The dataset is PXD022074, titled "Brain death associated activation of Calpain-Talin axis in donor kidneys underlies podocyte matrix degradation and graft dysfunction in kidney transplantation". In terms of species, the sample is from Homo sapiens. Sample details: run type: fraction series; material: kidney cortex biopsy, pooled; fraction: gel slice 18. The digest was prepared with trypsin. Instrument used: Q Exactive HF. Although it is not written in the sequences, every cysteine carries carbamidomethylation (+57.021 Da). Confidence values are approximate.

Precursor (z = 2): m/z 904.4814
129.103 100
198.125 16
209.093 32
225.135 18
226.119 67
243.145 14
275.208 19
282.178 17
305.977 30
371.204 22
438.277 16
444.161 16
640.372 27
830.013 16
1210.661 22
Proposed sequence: NKQDLDINNITTYKK
Match confidence: good
Other candidates: none in contention
PTMs: none; Molecular formula: C78H130N22O27; Theoretical neutral mass: 1806.9476 Da; Intensity explained: 66%; Backbone bonds with an ion: 5 of 14; Species: Homo sapiens; Residues whose order the peaks leave open: N1-K2, D4-I10
Fragment assignments:
129.10	y1-H2O
225.14	b2-H2O
226.12	b2-NH3
243.15	b2
275.21	y2
371.20	b3
438.28	y3
640.37	y5